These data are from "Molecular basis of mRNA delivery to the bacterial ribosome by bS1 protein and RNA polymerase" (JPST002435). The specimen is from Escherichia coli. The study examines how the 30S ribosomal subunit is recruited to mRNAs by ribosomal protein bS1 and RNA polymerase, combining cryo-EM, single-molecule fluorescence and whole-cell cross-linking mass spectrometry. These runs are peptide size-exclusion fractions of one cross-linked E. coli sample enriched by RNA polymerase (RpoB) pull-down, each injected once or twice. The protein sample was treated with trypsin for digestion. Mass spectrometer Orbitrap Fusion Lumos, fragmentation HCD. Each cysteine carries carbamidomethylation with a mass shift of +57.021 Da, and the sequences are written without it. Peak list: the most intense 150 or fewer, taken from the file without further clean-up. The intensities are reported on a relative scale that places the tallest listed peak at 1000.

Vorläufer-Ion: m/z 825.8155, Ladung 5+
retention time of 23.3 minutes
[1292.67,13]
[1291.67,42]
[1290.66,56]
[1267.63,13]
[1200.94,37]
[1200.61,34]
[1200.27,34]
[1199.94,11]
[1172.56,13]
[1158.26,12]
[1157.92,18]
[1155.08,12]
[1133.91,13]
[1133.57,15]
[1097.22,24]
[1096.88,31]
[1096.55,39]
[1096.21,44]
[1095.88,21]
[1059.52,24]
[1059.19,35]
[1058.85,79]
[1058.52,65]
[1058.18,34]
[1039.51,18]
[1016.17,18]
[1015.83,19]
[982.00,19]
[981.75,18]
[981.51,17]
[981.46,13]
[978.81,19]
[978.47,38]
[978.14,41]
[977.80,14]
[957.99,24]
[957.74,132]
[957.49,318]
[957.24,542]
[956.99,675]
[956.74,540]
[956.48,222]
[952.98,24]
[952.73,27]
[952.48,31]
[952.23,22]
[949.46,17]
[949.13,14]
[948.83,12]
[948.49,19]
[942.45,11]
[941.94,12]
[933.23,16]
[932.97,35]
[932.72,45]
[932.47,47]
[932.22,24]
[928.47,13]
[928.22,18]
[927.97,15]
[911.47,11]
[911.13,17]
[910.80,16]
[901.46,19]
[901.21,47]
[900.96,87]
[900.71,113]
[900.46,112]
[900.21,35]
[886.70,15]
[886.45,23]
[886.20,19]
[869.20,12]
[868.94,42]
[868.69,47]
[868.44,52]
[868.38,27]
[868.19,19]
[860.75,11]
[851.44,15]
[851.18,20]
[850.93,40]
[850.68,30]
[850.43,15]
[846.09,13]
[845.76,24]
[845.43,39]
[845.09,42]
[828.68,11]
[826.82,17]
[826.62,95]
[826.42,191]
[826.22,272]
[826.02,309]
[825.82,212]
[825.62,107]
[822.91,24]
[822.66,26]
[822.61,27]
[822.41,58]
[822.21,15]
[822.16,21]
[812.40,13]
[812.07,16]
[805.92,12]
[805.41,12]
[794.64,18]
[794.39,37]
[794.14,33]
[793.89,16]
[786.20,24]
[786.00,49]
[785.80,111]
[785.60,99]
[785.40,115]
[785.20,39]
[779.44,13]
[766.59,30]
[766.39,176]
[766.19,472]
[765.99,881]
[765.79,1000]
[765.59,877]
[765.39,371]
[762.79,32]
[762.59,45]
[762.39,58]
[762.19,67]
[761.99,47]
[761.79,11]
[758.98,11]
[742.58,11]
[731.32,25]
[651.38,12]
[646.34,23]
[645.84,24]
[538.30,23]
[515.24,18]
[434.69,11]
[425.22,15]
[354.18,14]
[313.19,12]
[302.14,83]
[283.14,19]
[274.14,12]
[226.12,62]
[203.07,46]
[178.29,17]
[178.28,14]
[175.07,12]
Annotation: 515.24 y4 | 731.32 y6 | 868.38 y7 | 434.69 y7++ | 981.46 y8 | 1290.66 y11 | 645.84 y11++ | 805.41 y14++ | 1039.51 y18++ | 1058.18 y29+++ | 1095.88 y30+++ | 1133.57 y31+++ | 1199.94 y34+++ | 765.39 y36^5 | 785.20 y37^5 | 203.07 b2 | 302.14 b3 | 175.07 a2 | 274.14 a3 | 822.21 p-NH3^5 | 825.62 p^5 | 646.34 y11++ isotope | 765.59 y36^5 isotope | 765.79 y36^5 2nd isotope | 765.99 y36^5 3rd isotope | 785.40 y37^5 isotope | 785.60 y37^5 2nd isotope | 785.80 y37^5 3rd isotope | 805.92 y14++ isotope | 822.41 p-NH3^5 isotope | 822.61 p-NH3^5 2nd isotope | 825.82 p^5 isotope | 826.02 p^5 2nd isotope | 826.22 p^5 3rd isotope | 1058.52 y29+++ isotope | 1058.85 y29+++ 2nd isotope | 1059.19 y29+++ 3rd isotope | 1096.21 y30+++ isotope | 1096.55 y30+++ 2nd isotope | 1096.88 y30+++ 3rd isotope | 1133.91 y31+++ isotope | 1200.27 y34+++ isotope | 1200.61 y34+++ 2nd isotope | 1200.94 y34+++ 3rd isotope | 1291.67 y11 isotope | 1292.67 y11 2nd isotope
Sequence: SDVPQGAAILGAISGAHHVHQMAEHYGVPVILHTDHCAK isolated at M+1
Match confidence: fair